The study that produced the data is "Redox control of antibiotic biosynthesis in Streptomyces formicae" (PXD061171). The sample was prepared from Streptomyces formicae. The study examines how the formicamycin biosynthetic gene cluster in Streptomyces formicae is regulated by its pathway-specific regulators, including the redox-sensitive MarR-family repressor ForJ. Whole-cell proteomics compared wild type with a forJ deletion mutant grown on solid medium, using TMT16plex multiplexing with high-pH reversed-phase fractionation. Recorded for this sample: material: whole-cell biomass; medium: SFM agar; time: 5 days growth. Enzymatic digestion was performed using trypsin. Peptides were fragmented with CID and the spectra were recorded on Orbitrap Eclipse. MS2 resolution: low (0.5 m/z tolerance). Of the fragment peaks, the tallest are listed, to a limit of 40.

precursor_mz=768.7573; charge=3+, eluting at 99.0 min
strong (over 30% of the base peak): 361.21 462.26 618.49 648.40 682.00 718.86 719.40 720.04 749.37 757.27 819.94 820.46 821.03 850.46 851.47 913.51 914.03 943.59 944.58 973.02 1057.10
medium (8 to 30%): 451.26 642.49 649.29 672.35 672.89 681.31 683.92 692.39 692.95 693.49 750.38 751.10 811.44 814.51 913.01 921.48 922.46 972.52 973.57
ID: (tmtpro)-LVTPVEPLETATTWTWR - very strong
PTMs: a TMTpro tag on the N-terminus | Formula: C101[13C]7H167N23[15N]2O30 | Calculated mass: 2303.2486 Da | Mass error: +0.6 ppm | Share of listed intensity explained: 48% | Bonds covered: 9 of 16 | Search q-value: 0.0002 | Source protein: Aldose epimerase family protein (KY5_4252, A0A291QBU5) | Organism: Streptomyces formicae | Observed mass: 2303.250 Da | Stretches of unproven order: L1-T3, P4-V5, P7-T10, W16-R17
Fragment assignments:
| m/z | ion |
|---|---|
| 361.21 | y2 |
| 462.26 | y3 |
| 618.49 | b3 |
| 648.40 | y4 |
| 649.29 | y4 13C |
| 672.35 | y11-H2O 2+ |
| 681.31 | y11 2+ |
| 692.39 | b10 2+ |
| 749.37 | y5 |
| 750.38 | y5 13C |
| 814.51 | b5 |
| 819.94 | b13-H2O 2+ |
| 850.46 | y6 |
| 851.47 | y6 13C |
| 913.01 | b14-H2O 2+ |
| 921.48 | y7 |
| 943.59 | b6 |
| 944.58 | b6 13C |
| 973.02 | b15 2+ |